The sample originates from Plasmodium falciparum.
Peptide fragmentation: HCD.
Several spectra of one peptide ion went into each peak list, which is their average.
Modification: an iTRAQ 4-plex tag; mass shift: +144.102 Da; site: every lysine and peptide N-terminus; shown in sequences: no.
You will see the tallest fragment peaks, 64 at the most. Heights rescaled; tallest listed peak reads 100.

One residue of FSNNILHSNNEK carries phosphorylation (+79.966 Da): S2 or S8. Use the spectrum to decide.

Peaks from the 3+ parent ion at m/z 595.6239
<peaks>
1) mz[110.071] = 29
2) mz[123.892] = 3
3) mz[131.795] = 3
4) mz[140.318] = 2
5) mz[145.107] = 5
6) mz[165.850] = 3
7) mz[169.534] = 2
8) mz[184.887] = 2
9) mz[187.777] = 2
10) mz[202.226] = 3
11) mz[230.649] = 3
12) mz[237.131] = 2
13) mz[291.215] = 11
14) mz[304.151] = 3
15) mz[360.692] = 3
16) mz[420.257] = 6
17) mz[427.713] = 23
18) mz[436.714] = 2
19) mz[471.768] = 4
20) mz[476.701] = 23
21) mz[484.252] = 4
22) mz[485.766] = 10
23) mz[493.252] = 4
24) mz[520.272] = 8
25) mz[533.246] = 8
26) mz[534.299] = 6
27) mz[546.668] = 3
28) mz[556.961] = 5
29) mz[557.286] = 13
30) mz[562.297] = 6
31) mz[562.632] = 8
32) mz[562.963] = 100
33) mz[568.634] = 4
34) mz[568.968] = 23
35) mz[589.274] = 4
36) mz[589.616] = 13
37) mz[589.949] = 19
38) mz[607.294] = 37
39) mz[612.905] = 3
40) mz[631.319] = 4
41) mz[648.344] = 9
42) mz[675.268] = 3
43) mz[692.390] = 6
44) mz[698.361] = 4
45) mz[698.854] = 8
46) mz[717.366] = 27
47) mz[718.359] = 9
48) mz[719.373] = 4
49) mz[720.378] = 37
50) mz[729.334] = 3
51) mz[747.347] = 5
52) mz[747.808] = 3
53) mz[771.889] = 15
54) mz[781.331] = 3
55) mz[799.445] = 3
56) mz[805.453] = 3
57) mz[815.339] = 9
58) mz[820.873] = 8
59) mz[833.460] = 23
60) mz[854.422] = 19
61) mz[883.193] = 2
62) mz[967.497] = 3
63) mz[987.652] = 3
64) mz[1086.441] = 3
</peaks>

Agreement with b4 at 607.294, b5 at 720.378 and b6 at 833.460 is found for S8 but not for S2. The modification lies on S8, hence FSNNILHS(ph)NNEK.

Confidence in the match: 0.99
Peaks accounted for: 110.071 is immonium H, 145.107 is tag ion, 291.215 is y1, 420.257 is y2, 427.713 is y6-H3PO4++, 476.701 is y6++, 484.252 is y7-H3PO4++, 485.766 is b7++, 493.252 is b3, 520.272 is b8-H3PO4++, 533.246 is y7++, 534.299 is y3, 562.963 is precursor-H3PO4+++, 589.616 is precursor-H2O+++, 589.949 is precursor-NH3+++, 607.294 is b4, 631.319 is y4-NH3, 648.344 is y4, 692.390 is a5, 698.361 is y11-H3PO4++, 717.366 is y5-H3PO4, 718.359 is y5-H3PO4 13C, 719.373 is y5-H3PO4 13C2, 720.378 is b5, 747.347 is y11++, 815.339 is y5, 833.460 is b6, 854.422 is y6-H3PO4, 967.497 is y7-H3PO4